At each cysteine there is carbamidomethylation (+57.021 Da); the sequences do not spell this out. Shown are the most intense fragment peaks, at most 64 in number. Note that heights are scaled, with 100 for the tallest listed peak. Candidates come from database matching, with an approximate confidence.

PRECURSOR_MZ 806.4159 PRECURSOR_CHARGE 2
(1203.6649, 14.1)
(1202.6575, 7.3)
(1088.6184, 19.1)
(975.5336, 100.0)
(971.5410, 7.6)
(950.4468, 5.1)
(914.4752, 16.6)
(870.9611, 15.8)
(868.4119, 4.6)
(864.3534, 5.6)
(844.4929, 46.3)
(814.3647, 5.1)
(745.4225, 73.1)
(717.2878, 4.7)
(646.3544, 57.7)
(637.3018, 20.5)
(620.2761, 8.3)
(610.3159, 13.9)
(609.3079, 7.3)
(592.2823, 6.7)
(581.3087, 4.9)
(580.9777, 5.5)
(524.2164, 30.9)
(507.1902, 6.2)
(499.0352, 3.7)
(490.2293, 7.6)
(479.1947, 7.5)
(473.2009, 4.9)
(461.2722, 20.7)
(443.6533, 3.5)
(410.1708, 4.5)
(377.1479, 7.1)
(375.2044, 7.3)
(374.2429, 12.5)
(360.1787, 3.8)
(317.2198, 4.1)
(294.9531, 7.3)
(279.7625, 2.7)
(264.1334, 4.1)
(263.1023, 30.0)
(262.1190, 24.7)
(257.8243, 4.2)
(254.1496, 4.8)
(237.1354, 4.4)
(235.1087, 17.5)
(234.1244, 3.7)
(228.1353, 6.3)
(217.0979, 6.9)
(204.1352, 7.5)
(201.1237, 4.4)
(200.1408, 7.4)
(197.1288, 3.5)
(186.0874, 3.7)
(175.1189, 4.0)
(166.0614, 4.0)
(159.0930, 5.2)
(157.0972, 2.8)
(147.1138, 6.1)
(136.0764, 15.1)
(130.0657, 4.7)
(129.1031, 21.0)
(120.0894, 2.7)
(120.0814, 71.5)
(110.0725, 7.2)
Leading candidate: FDFNIMVVGQSGLGK (99%)
Elemental formula: C73H114N18O21S
Calculated monoisotopic mass: 1610.8127 Da
Mass error: +2.8 ppm
Bonds covered: 12 of 14
From protein: Neuronal-specific septin-3 (SEPTIN3, Q9UH03)
Position in protein: 60-74
Order not shown by the fragments: F1-D2, G9-Q10
Fragment annotation: [(120.0814, "immonium F"), (129.1031, "y1-18"), (147.1138, "y1"), (157.0972, "int VG"), (186.0874, "int GQ"), (200.1408, "int NI-28"), (204.1352, "y2"), (228.1353, "int NI"), (234.1244, "int FN-28"), (235.1087, "a2"), (262.1190, "int FN"), (263.1023, "b2"), (317.2198, "y3"), (374.2429, "y4"), (375.2044, "int FNI"), (377.1479, "int DFN"), (410.1708, "b3"), (461.2722, "y5"), (490.2293, "int DFNI"), (507.1902, "b4-17"), (524.2164, "b4"), (609.3079, "a5"), (620.2761, "b5-17"), (637.3018, "b5"), (646.3544, "y7"), (745.4225, "y8"), (844.4929, "y9"), (975.5336, "y10"), (1088.6184, "y11"), (1202.6575, "y12")]

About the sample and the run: This one is from Homo sapiens. Note that fragmentation was by HCD.